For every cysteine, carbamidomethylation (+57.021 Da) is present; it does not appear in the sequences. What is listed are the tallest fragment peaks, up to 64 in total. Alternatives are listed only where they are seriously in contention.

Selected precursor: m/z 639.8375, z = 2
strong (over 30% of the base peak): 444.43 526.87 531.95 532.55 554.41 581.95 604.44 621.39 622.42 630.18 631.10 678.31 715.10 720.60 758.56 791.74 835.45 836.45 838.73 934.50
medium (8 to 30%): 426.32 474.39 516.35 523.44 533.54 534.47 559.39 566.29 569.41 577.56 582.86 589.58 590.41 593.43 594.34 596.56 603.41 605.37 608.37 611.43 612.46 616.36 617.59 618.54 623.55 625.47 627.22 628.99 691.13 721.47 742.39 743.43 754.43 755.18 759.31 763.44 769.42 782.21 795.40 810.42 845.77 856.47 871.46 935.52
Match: TDKVDGFLLDR [0.99]
Modified residues: none | Elemental formula: C56H91N15O19 | Mass error: -0.9 ppm | Matched intensity: 31% | Cleavages seen: 7 of 10 | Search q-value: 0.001 | Protein match: Amine oxidase domain-containing protein (CHLRE_12g560900v5, A0A2K3D5G7) | Protein's organism: Chlamydomonas reinhardtii | Measured neutral mass: 1277.660 Da | Order not fixed by the main ion series: L8-R11
Identified fragments: 516.35: y4, 720.60: y6, 835.45: y7, 934.50: y8, 531.95: y9 2+, 589.58: y10 2+, 444.43: b4, 559.39: b5, 616.36: b6, 763.44: b7, 426.32: b4-H2O, 631.10: parent-H2O 2+, 721.47: y6 isotope, 836.45: y7 isotope, 935.52: y8 isotope

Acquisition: Taxon: Chlamydomonas reinhardtii. Sample details: run type: fraction series; material: whole cells; fraction: 50. The proteins had been digested by trypsin. The peptide ions were fragmented by CID. The fragment scans are low resolution (about ±0.5 m/z).